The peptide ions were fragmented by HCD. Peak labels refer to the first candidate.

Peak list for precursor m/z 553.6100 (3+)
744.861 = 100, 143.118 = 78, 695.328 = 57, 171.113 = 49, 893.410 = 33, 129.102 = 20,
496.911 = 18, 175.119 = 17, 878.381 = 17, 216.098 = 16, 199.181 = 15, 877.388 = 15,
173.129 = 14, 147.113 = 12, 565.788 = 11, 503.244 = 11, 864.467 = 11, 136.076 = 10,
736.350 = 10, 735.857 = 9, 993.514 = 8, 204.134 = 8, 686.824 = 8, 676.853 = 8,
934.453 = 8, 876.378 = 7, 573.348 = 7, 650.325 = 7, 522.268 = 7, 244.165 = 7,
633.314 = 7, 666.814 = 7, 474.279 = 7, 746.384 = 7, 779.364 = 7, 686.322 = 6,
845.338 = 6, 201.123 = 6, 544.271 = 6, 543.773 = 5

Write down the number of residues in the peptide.
15 amino acid residues.

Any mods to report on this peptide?
No reportable modification.

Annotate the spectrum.
175.119 (y1), 474.279 (y4), 573.348 (y5), 864.467 (y7), 993.514 (y8), 565.788 (y9²⁺), 666.814 (y11²⁺), 695.328 (y12²⁺), 744.861 (y13²⁺), 496.911 (y13³⁺), 171.113 (b2), 686.322 (y12-H2O²⁺), 735.857 (y13-H2O²⁺), 736.350 (y13-NH3²⁺), 143.118 (a2), 136.076 (immonium Y), 686.824 (y12-H2O²⁺ isotope)

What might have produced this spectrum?
AVVGSDHEYQVNGKR
P(correct): 90%